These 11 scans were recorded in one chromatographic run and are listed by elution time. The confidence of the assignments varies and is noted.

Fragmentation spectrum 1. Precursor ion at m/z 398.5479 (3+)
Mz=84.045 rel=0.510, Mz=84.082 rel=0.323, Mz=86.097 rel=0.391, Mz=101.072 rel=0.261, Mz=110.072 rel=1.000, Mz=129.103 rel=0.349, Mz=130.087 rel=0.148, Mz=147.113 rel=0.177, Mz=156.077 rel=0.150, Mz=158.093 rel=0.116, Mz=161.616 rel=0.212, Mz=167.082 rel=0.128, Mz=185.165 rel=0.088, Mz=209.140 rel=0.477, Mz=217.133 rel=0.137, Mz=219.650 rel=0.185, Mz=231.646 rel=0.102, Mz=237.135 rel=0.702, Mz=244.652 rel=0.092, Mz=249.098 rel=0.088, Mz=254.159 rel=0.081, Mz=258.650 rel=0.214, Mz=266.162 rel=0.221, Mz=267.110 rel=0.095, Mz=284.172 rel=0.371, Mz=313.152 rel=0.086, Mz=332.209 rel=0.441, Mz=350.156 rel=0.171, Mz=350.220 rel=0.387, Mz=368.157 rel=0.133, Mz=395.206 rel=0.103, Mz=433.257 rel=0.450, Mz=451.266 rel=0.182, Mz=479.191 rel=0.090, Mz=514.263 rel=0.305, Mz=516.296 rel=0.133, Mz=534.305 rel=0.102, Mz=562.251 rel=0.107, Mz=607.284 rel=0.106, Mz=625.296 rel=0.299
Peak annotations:
m/z 147.113: y1
m/z 284.172: y2
m/z 514.263: y4
m/z 237.135: b2
m/z 350.220: b3
m/z 451.266: b4
m/z 129.103: y1-H2O
m/z 130.087: y1-NH3
m/z 266.162: y2-H2O
m/z 395.206: y3-H2O
m/z 625.296: y5-NH3
m/z 313.152: y5-NH3^2
m/z 332.209: b3-H2O
m/z 433.257: b4-H2O
m/z 217.133: b4-H2O^2
m/z 534.305: b5-H2O
m/z 209.140: a2
m/z 249.098: EH-H2O internal
m/z 267.110: EH internal
m/z 368.157: TEH internal
m/z 84.045: E-H2O immonium
m/z 84.082: K-NH3 immonium
m/z 86.097: L/I immonium
m/z 101.072: Q immonium
m/z 110.072: H immonium
Candidates, best first:
- HVITTQTEHK (0.99)
Modified residues: none | Formula: C51H84N16O17 | Calculated mass: 1192.6200 Da | Explained intensity: 80% | Backbone bonds with an ion: 6 of 9 | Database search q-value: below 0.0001 | Protein: Cysteine desulfurase, mitochondrial (Nfs1, Q9VKD3) | Organism: Drosophila melanogaster | Order taken from the database: H1-V2, T5-Q6, T7-E8

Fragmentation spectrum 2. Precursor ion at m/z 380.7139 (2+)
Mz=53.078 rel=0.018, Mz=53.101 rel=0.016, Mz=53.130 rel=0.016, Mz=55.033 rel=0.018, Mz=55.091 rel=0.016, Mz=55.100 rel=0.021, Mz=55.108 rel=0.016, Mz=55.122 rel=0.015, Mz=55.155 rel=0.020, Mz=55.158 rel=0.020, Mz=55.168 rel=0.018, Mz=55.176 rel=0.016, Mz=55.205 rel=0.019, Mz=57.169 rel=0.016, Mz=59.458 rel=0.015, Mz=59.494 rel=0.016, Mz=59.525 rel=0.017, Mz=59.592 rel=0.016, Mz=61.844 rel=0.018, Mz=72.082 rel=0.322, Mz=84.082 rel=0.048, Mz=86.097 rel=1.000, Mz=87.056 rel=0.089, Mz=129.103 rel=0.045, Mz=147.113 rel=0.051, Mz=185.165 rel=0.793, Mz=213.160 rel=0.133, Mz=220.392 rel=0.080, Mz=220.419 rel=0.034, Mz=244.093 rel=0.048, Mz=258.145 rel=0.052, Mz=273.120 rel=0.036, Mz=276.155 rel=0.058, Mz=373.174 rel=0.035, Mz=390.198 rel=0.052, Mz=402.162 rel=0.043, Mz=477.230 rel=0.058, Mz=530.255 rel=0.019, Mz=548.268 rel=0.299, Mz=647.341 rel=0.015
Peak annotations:
m/z 147.113: y1
m/z 276.155: y2
m/z 390.198: y3
m/z 477.230: y4
m/z 548.268: y5
m/z 647.341: y6
m/z 213.160: b2
m/z 129.103: y1-H2O
m/z 258.145: y2-H2O
m/z 373.174: y3-NH3
m/z 530.255: y5-H2O
m/z 185.165: a2
m/z 244.093: NE internal
m/z 273.120: ASN internal
m/z 402.162: ASNE internal
m/z 72.082: V immonium
m/z 84.082: K-NH3 immonium
m/z 86.097: L/I immonium
m/z 87.056: N immonium
Candidates, best first:
- LVASNEK (0.99)
Modified residues: none | Formula: C32H57N9O12 | Calculated mass: 759.4127 Da | Explained intensity: 88% | Backbone bonds with an ion: 6 of 6 | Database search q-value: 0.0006 | Order taken from the database: none

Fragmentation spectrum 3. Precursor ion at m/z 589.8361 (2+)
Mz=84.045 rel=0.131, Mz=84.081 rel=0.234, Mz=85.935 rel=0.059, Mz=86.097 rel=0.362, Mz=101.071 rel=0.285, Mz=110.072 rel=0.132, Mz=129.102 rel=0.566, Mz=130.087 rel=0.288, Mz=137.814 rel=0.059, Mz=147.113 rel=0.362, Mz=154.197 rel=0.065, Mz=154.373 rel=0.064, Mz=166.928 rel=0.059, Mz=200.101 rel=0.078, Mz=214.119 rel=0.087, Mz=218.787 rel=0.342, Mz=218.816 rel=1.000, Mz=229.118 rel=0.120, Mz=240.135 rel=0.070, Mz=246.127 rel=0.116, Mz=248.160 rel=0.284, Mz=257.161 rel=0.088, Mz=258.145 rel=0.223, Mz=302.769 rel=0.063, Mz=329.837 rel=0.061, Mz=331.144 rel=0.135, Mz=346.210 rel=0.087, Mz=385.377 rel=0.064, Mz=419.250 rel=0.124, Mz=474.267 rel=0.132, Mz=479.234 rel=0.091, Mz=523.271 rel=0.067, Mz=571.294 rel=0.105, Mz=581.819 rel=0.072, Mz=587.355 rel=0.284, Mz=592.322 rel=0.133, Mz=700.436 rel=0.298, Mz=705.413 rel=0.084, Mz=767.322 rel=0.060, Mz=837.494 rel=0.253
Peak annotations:
m/z 147.113: y1
m/z 346.210: y3
m/z 474.267: y4
m/z 587.355: y5
m/z 700.436: y6
m/z 837.494: y7
m/z 419.250: y7^2
m/z 214.119: b2
m/z 479.234: b4
m/z 592.322: b5
m/z 705.413: b6
m/z 129.102: y1-H2O
m/z 130.087: y1-NH3
m/z 257.161: y2-H2O
m/z 258.145: y2-NH3
m/z 200.101: QA internal
m/z 84.045: Q-NH3 immonium
m/z 84.081: K-NH3 immonium
m/z 86.097: L/I immonium
m/z 101.071: Q immonium
m/z 110.072: H immonium
Candidates, best first:
- VNQHLLQAQK (0.99)
Modified residues: none | Formula: C51H87N17O15 | Calculated mass: 1177.6568 Da | Explained intensity: 60% | Backbone bonds with an ion: 7 of 9 | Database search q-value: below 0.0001 | Order taken from the database: V1-N2, A8-Q9

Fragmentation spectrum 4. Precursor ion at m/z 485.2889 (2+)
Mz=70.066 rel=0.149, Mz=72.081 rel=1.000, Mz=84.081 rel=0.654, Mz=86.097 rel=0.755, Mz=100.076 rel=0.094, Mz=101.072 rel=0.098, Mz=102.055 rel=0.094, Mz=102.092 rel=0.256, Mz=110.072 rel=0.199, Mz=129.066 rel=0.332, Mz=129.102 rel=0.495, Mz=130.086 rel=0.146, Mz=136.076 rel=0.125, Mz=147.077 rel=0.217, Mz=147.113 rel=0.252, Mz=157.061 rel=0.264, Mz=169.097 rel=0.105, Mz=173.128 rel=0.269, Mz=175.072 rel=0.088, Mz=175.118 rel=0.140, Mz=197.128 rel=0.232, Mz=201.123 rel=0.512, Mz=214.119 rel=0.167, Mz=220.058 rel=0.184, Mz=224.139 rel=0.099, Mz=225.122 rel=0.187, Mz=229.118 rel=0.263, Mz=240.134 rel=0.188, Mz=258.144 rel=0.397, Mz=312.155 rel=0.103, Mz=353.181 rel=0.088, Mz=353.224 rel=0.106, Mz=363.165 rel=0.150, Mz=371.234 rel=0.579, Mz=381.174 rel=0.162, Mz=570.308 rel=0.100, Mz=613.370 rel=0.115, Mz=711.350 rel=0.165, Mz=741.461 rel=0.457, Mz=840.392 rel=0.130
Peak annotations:
m/z 147.113: y1
m/z 741.461: y6
m/z 371.234: y6^2
m/z 229.118: b2
m/z 129.102: y1-H2O
m/z 130.086: y1-NH3
m/z 258.144: y2-H2O
m/z 201.123: a2
m/z 197.128: PV internal
m/z 70.066: P immonium
m/z 72.081: V immonium
m/z 84.081: K-NH3 immonium
m/z 86.097: L/I immonium
m/z 102.055: E immonium
Candidates, best first:
- VEPVRLEK (0.75)

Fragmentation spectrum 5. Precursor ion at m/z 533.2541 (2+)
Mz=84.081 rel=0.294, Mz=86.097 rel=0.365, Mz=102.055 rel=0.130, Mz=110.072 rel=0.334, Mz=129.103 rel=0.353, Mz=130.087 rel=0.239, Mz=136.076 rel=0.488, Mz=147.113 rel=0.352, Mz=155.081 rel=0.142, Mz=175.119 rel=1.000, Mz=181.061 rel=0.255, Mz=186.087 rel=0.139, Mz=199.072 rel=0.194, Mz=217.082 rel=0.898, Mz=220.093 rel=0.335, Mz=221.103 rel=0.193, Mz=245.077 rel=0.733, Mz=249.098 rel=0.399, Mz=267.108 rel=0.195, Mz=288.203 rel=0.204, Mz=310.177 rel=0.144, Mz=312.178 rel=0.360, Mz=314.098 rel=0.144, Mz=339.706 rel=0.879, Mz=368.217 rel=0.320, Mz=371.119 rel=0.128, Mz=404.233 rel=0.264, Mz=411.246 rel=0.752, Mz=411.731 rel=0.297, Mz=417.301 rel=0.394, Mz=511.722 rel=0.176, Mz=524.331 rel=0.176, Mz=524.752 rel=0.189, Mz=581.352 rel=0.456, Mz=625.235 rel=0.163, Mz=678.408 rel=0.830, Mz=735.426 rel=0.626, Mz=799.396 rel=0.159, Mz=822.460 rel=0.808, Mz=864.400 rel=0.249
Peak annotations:
m/z 147.113: y1
m/z 310.177: y2
m/z 799.396: y6
m/z 267.108: b2
m/z 129.103: y1-H2O
m/z 130.087: y1-NH3
m/z 249.098: b2-H2O
m/z 625.235: b5-H2O
m/z 102.055: a1
m/z 84.081: K-NH3 immonium
m/z 86.097: L/I immonium
m/z 110.072: H immonium
m/z 136.076: Y immonium
Candidates, best first:
- EHFDNLYK (0.90)
Modified residues: none | Formula: C49H68N12O15 | Calculated mass: 1064.4927 Da | Explained intensity: 25% | Backbone bonds with an ion: 3 of 7 | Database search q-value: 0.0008 | Order taken from the database: E1-H2, F3-L6

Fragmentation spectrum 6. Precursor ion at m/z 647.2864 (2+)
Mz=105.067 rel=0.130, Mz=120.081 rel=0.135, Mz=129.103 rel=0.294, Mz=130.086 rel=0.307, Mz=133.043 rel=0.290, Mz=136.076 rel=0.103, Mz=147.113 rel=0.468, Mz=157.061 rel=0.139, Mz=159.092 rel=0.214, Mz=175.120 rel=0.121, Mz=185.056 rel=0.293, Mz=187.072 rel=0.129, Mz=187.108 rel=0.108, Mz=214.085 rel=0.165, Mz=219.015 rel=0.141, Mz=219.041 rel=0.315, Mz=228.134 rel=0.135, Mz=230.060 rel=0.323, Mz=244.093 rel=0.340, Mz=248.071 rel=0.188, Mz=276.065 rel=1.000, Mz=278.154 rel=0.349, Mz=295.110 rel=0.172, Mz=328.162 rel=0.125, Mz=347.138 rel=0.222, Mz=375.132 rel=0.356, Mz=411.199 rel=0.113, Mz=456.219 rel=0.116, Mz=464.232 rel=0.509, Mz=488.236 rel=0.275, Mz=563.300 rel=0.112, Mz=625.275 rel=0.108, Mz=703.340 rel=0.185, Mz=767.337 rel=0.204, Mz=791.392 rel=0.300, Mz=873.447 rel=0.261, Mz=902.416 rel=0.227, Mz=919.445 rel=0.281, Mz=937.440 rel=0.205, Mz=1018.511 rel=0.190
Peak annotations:
m/z 147.113: y1
m/z 278.154: y2
m/z 464.232: y3
m/z 563.300: y4
m/z 791.392: y6
m/z 919.445: y7
m/z 1018.511: y8
m/z 276.065: b2
m/z 375.132: b3
m/z 129.103: y1-H2O
m/z 130.086: y1-NH3
m/z 902.416: y7-NH3
m/z 133.043: a1
m/z 248.071: a2
m/z 347.138: a3
m/z 228.134: VQ internal
m/z 328.162: NNV internal
m/z 456.219: VQNN internal
m/z 159.092: W immonium
Candidates, best first:
- C[+57.0215]DVQNNVWMK (0.90)
Modified residues: carbamidomethylation on C1 | Formula: C54H84N16O17S2 | Calculated mass: 1292.5642 Da | Explained intensity: 59% | Backbone bonds with an ion: 7 of 9 | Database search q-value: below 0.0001 | Protein: Titin (sls, Q9I7U4) | Organism: Drosophila melanogaster | Order taken from the database: C1-D2

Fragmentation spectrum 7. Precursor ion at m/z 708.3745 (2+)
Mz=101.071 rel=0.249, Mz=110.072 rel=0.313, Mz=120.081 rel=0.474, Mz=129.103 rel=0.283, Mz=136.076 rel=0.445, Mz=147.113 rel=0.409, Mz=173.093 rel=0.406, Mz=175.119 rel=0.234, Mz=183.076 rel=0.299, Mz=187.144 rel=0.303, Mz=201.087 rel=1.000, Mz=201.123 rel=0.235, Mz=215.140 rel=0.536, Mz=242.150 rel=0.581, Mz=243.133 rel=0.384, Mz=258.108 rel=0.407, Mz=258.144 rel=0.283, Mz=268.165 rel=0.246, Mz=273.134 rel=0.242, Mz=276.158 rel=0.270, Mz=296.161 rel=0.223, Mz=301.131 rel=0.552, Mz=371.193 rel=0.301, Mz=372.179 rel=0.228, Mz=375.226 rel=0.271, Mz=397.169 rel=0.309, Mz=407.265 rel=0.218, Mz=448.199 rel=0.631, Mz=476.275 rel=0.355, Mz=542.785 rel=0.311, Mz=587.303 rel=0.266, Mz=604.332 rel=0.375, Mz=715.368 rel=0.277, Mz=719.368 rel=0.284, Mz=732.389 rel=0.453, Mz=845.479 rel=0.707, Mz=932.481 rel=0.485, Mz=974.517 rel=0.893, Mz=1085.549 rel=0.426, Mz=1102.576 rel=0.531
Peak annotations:
m/z 147.113: y1
m/z 276.158: y2
m/z 375.226: y3
m/z 476.275: y4
m/z 604.332: y5
m/z 732.389: y6
m/z 845.479: y7
m/z 974.517: y8
m/z 1102.576: y9
m/z 201.087: b2
m/z 129.103: y1-H2O
m/z 258.144: y2-H2O
m/z 587.303: y5-NH3
m/z 715.368: y6-NH3
m/z 1085.549: y9-NH3
m/z 542.785: y9-H2O^2
m/z 183.076: b2-H2O
m/z 296.161: b3-H2O
m/z 173.093: a2
m/z 201.123: TV internal
m/z 215.140: EL-CO internal
m/z 242.150: IQ internal
m/z 243.133: EL internal
m/z 258.108: QE internal
m/z 371.193: IQE internal
m/z 101.071: Q immonium
Candidates, best first:
- EAIQELQQTVEK (0.99)
Modified residues: none | Formula: C60H102N16O23 | Calculated mass: 1414.7304 Da | Explained intensity: 68% | Backbone bonds with an ion: 10 of 11 | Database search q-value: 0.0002 | Order taken from the database: E1-A2

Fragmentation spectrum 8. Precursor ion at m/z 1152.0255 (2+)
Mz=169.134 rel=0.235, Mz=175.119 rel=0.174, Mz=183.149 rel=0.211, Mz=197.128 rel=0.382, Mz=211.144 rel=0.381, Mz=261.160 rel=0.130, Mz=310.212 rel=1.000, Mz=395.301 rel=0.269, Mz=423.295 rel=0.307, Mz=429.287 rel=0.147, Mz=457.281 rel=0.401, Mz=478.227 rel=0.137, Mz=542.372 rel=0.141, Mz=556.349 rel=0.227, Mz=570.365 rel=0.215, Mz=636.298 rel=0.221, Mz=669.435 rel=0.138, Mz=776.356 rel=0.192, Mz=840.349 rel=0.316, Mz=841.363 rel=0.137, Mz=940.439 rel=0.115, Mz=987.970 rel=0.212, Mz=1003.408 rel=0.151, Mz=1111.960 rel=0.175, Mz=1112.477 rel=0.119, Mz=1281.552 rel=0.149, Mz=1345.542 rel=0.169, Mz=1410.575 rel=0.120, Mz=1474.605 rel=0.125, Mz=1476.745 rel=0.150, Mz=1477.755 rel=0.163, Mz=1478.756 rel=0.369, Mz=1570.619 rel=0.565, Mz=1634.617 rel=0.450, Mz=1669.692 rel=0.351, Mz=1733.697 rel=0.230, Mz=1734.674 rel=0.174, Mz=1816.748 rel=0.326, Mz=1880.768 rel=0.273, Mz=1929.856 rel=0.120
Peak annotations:
m/z 175.119: y1
m/z 478.227: y4
m/z 636.298: y6
m/z 840.349: y8
m/z 1003.408: y9
m/z 1345.542: y12
m/z 1474.605: y13
m/z 1634.617: y14
m/z 1733.697: y15
m/z 1880.768: y16
m/z 211.144: b2
m/z 310.212: b3
m/z 423.295: b4
m/z 570.365: b5
m/z 669.435: b6
m/z 776.356: y8-CH4SO
m/z 1281.552: y12-CH4SO
m/z 1570.619: y14-CH4SO
m/z 1669.692: y15-CH4SO
m/z 1816.748: y16-CH4SO
m/z 183.149: a2
m/z 395.301: a4
m/z 542.372: a5
m/z 169.134: PV-CO internal
m/z 197.128: PV internal
m/z 261.160: IF internal
m/z 457.281: PVIF internal
m/z 556.349: PVIFV internal
Candidates, best first:
- LPVIFVC[+57.0215]ENNNYGM[+15.9949]GTSSER (0.99)
Modified residues: carbamidomethylation on C7 and oxidation on M14 | Formula: C97H151N27O34S2 | Calculated mass: 2302.0358 Da | Explained intensity: 80% | Backbone bonds with an ion: 12 of 19 | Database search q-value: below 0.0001 | Order taken from the database: L1-P2, G13-M14, G15-T16, S17-E19

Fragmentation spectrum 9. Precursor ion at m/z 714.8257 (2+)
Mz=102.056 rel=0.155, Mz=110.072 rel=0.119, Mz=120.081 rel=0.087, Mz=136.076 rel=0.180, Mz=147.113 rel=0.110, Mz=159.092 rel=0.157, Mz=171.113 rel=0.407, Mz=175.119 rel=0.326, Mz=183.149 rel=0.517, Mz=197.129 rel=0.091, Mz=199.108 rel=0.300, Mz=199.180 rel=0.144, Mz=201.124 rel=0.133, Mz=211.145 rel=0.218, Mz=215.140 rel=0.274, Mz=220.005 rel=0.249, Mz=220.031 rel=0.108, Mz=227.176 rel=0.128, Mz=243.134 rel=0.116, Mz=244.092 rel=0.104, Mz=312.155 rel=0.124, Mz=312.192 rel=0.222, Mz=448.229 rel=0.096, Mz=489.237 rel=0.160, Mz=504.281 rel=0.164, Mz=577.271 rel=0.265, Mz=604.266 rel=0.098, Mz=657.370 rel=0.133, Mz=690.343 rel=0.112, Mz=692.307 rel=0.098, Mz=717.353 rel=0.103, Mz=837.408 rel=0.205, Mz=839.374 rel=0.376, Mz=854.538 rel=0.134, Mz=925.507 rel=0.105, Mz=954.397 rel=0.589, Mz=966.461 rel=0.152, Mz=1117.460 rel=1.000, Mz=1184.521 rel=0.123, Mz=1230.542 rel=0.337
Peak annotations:
m/z 175.119: y1
m/z 448.229: y3
m/z 577.271: y4
m/z 692.307: y5
m/z 839.374: y6
m/z 954.397: y7
m/z 1117.460: y8
m/z 1230.542: y9
m/z 199.108: b2
m/z 312.192: b3
m/z 171.113: a2
m/z 183.149: PI-CO internal
m/z 211.145: PI internal
m/z 489.237: PIYD internal
m/z 102.056: E immonium
m/z 120.081: F immonium
m/z 136.076: Y immonium
m/z 159.092: W immonium
Candidates, best first:
- TPIYDFDEWSR (0.99)
Modified residues: none | Formula: C66H89N15O21 | Calculated mass: 1427.6357 Da | Explained intensity: 64% | Backbone bonds with an ion: 8 of 10 | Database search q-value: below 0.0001 | Protein: LD38634p (anon-WO0118547.426, Q9VHW5) | Organism: Drosophila melanogaster | Order taken from the database: T1-P2, W9-S10
Probable co-eluting peptide: ELSMEFADITDR, charge 2, m/z 713.83; its peaks: b2 243.134, y4 504.281, y6 690.343, y7 837.408, y10 1184.521

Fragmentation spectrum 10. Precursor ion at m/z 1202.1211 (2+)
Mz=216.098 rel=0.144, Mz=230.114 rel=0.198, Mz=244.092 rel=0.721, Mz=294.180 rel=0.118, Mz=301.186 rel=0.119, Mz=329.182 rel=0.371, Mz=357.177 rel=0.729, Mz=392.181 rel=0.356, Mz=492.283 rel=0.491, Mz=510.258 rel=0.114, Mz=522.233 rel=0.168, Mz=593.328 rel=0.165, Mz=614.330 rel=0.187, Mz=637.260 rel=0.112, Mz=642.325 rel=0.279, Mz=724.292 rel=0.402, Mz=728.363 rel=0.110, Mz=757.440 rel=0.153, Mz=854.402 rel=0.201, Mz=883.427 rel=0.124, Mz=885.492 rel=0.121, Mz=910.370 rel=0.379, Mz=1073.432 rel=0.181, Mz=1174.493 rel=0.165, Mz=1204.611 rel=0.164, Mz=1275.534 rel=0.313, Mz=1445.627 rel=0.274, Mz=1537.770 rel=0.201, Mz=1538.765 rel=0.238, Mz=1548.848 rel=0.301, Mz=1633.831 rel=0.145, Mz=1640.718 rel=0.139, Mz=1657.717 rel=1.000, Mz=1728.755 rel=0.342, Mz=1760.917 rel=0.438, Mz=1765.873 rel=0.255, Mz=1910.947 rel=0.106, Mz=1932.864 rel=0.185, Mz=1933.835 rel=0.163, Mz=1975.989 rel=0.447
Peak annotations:
m/z 294.180: y2
m/z 492.283: y4
m/z 593.328: y5
m/z 1548.848: y14
m/z 1760.917: y16
m/z 392.181: b3
m/z 642.325: b5
m/z 854.402: b7
m/z 1910.947: b17
m/z 614.330: a5
Candidates, best first:
- DIYLHPDPFSVQNGLLTPTFK via the M+1 peak (0.90)
Modified residues: none | Formula: C113H168N26O32 | Calculated mass: 2401.2318 Da | Explained intensity: 24% | Backbone bonds with an ion: 6 of 20 | Order taken from the database: D1-Y3, L4-H5, P6-D7, P8-L16, P18-T19, F20-K21
Probable co-eluting peptide: NEILGFAPDGITTYWSDNC[+57.0215]TK, charge 2, m/z 1201.55; its peaks: b2 244.092, b3 357.177, y4 522.233, y5 637.260, y6 724.292, y7 910.370, y8 1073.432, y10 1275.534, y12 1445.627, y14 1657.717, y15 1728.755

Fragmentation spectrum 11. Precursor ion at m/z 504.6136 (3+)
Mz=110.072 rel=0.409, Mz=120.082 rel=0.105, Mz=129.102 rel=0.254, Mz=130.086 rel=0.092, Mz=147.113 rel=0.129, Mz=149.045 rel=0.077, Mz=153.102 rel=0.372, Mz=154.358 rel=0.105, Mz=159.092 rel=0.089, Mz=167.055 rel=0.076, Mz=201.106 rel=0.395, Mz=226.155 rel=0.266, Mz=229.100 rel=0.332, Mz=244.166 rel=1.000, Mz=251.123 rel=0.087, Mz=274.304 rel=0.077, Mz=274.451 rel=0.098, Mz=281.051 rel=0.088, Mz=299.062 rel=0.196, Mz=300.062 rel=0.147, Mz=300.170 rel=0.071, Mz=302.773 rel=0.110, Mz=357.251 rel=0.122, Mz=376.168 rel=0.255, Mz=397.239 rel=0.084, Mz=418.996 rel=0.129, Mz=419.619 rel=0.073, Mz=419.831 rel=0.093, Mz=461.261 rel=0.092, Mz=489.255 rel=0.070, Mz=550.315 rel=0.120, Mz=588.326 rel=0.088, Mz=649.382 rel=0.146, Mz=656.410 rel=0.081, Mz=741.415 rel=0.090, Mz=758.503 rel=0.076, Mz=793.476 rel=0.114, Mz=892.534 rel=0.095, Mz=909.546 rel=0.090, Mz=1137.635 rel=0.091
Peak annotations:
m/z 147.113: y1
m/z 244.166: y2
m/z 357.251: y3
m/z 656.410: y5
m/z 793.476: y6
m/z 397.239: y6^2
m/z 892.534: y7
m/z 229.100: b2
m/z 129.102: y1-H2O
m/z 130.086: y1-NH3
m/z 226.155: y2-H2O
m/z 201.106: a2
m/z 300.170: LW internal
m/z 376.168: PMF internal
m/z 489.255: PMFL internal
m/z 550.315: HLWL internal
m/z 588.326: PMFLV internal
m/z 110.072: H immonium
m/z 120.082: F immonium
m/z 159.092: W immonium
Candidates, best first:
- MPMFLVHLWLPK (0.99)
Modified residues: none | Formula: C75H114N16O13S2 | Calculated mass: 1510.8193 Da | Explained intensity: 64% | Backbone bonds with an ion: 7 of 11 | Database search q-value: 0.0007 | Order taken from the database: M1-P2, M3-L5, L8-W9

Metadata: Sample origin: Drosophila melanogaster. The study examines how the CELF family RNA-binding protein Bruno 1 (Bru1) controls myofibril assembly, growth and maturation and a developmental splicing transition in Drosophila indirect flight muscle. Whole-proteome label-free mass spectrometry compared control (w1118) and bru1 mutant (bru1M2) flight muscle at 72 h after puparium formation and in 1-day adults, with 4 biological replicates per genotype, alongside mRNA-Seq. The sample: material: flight muscle. Protein digestion was performed with trypsin. Fragmentation was carried out by HCD, with Q Exactive HF as the instrument.